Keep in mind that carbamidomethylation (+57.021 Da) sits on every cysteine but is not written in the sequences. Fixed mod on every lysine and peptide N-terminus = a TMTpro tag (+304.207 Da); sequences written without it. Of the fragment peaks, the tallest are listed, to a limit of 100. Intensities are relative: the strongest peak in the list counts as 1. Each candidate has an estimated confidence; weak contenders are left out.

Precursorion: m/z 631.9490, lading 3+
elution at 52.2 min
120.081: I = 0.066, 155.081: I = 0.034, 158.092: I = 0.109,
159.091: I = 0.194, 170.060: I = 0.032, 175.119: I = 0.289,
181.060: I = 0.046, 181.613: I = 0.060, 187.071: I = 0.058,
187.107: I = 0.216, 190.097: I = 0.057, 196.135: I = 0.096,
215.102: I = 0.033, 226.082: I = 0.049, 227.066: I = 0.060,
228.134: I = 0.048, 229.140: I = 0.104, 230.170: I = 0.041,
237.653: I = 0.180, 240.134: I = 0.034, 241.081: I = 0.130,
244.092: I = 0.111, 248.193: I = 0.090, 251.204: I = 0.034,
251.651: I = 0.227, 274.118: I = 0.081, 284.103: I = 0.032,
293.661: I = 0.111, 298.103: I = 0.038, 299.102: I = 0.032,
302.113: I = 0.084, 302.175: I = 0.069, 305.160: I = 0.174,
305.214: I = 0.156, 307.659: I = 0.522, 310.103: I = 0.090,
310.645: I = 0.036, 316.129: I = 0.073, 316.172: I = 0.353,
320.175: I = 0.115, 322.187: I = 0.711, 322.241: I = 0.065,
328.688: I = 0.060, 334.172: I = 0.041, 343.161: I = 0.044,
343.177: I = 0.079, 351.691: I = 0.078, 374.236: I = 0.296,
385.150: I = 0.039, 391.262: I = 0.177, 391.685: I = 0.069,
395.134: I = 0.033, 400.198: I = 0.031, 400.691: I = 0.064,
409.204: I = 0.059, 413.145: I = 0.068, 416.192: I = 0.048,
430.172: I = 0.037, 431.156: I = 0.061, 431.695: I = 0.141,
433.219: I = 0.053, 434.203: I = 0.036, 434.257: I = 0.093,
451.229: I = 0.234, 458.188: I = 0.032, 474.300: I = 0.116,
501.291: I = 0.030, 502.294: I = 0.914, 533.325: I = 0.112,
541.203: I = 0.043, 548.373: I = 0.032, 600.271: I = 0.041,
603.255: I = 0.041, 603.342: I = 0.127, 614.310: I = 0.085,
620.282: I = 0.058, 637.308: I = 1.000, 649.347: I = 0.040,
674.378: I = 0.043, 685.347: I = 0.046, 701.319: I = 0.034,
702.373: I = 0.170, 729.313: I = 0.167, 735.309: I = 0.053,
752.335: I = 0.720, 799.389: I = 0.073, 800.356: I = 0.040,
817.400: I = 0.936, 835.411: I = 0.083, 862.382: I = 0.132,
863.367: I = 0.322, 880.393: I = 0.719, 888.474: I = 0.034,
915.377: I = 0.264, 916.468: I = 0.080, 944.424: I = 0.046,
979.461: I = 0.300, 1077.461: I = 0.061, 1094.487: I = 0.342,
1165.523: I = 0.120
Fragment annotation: 175.119 is y_1 +R, 322.187 is y_2 +F, 451.229 is y_3 +E, 637.308 is y_4 +W, 752.335 is y_5 +D, 880.393 is y_6 +Q, 979.461 is y_7 +V, 1094.487 is y_8 +D, 1165.523 is y_9 +A, 600.271 is b_2 +S[+79.9663]Q, 729.313 is b_3 +E, 800.356 is b_4 +A, 915.377 is b_5 +D, 158.092 is y_1-NH3, 305.160 is y_2-NH3, 433.219 is y_3-H2O, 434.203 is y_3-NH3, 620.282 is y_4-NH3, 310.645 is y_4-NH3^2+, 735.309 is y_5-NH3, 862.382 is y_6-H2O, 863.367 is y_6-NH3, 431.695 is y_6-H2O^2+, 1077.461 is y_8-NH3, 502.294 is b_2-H3PO4, 702.373 is b_4-H3PO4, 817.400 is b_5-H3PO4, 916.468 is b_6-H3PO4, 701.319 is a_3, 187.071 is internal AD, 187.107 is internal DV-CO, 215.102 is internal DV, 228.134 is internal VQ, 244.092 is internal QD, 274.118 is internal DW-CO, 302.113 is internal DW, 316.129 is internal WE, 343.161 is internal DVQ, 413.145 is internal DWE-H2O, 430.172 is internal QDW, 431.156 is internal DWE, 458.188 is internal DVQD, 120.081 is immonium F, 159.091 is immonium W, 305.214 is intact tag
Likeliest peptide: S[+79.9663]QEADVQDWEFR
Confidence: confident, 99%
Competing matches: none
Modified residues: phosphorylation on S1 | Mass error: -0.8 ppm | Bond coverage: 10 of 11 | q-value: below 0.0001 | Protein's organism: Homo sapiens

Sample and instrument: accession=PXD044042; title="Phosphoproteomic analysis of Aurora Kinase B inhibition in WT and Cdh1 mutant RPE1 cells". Origin (species): Homo sapiens. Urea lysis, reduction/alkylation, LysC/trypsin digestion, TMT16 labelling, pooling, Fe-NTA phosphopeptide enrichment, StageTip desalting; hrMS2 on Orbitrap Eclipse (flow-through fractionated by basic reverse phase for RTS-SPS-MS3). Sample details: strain: RPE1; material: cells; tmt mix: wild type and Cdh1 mutant, barasertib and untreated. Enzyme used for proteolysis: trypsin. Setup: Orbitrap Eclipse, HCD.